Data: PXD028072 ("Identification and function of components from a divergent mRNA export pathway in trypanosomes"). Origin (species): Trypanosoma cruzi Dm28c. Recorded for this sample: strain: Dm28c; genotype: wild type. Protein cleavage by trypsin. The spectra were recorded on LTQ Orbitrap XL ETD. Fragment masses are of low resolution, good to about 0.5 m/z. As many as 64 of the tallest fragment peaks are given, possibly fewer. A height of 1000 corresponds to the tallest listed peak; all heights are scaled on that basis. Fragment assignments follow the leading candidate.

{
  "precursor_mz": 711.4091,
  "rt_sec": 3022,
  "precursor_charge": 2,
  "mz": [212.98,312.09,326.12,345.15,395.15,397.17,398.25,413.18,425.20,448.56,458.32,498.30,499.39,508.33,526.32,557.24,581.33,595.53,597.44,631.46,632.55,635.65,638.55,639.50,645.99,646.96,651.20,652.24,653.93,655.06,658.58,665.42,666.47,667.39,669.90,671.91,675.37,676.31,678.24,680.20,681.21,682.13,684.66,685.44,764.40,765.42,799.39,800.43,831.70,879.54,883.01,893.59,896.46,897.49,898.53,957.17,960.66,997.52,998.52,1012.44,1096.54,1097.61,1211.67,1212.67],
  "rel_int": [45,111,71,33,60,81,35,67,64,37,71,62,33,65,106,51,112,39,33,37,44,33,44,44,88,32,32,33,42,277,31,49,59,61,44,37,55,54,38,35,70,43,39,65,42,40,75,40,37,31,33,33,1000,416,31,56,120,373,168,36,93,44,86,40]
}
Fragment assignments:
345.15 → y3 +VAR
458.32 → y4 +I
557.24 → y5 +V
685.44 → y6 +Q
799.39 → y7 +N
896.46 → y8 +P
997.52 → y9 +T
1096.54 → y10 +V
1211.67 → y11 +D
655.06 → y12++ +P
326.12 → b3 +LPD
425.20 → b4 +V
526.32 → b5 +T
667.39 → y6-H2O
879.54 → y8-NH3
645.99 → y12-H2O++
508.33 → b5-H2O
397.17 → a4
498.30 → a5
800.43 → y7 isotope
897.49 → y8 isotope
998.52 → y9 isotope
1097.61 → y10 isotope
1212.67 → y11 isotope
ID: LPDVTPNQVIVAR
Estimated probability: 99%
Mods: none
Share of listed intensity explained: 65%
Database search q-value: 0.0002
From protein: Flagellar radial spoke protein (TCDM_03024, V5B4W9)
Taxon: Trypanosoma cruzi
Neutral mass: 1420.804 Da
Order taken from the database: V11-R13